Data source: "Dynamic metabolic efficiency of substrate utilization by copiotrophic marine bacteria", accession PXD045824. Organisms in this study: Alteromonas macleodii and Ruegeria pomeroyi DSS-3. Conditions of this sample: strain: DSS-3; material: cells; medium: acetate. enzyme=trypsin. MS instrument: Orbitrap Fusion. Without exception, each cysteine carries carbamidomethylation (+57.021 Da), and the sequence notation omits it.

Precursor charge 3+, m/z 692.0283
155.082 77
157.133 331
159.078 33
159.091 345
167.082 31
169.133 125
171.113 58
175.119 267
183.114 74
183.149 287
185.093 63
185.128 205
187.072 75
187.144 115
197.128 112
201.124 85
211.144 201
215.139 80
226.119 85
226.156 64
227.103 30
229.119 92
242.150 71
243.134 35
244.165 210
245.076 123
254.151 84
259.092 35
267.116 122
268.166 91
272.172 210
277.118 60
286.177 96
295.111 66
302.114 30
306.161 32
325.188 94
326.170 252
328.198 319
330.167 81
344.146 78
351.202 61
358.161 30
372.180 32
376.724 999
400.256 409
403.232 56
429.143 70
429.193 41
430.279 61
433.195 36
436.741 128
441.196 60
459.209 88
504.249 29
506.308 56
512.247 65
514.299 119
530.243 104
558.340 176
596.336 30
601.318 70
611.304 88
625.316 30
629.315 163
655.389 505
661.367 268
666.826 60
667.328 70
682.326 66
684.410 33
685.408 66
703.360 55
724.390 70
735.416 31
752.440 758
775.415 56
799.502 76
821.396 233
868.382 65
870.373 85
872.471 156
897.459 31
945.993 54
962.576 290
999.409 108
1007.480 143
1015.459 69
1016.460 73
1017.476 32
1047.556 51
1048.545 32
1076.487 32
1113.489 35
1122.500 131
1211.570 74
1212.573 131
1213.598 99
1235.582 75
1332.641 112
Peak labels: y_1 +R = 175.119 | y_4 +VVG = 430.279 | y_6 +GA = 558.340 | y_7 +P = 655.389 | y_7²⁺ = 328.198 | y_8 +P = 752.440 | y_8²⁺ = 376.724 | y_10 +PL = 962.576 | b_2 +MY = 295.111 | b_7 = 870.373 | b_8 +E = 999.409 | y_8-NH3 = 735.416 | a_2 = 267.116 | int. PGA = 226.119 | int. PGAV = 325.188
Peptide call: MYFEGLEELPLPPGAVVGR
Estimated confidence: 0.99
Mods: none; Calculated mass: 2073.0605 Da; Share of listed intensity explained: 33%; Source protein: S-adenosyl-L-methionine methyltransferase (SPO0562, Q5LVY3); Position in protein: 148-166; Taxon: Ruegeria pomeroyi; Neutral mass: 2073.063 Da
Likely co-fragmented peptide: AITIDEVPLDWCFNPGVK [z=3] - b_2 = 185.128 | b_3 = 286.177 | y_4 = 400.256 | y_5 = 514.299 | y_6 = 661.367 | y_7 = 821.396 | y_8 = 1007.480 | y_9 = 1122.500 | y_10 = 1235.582 | y_11 = 1332.641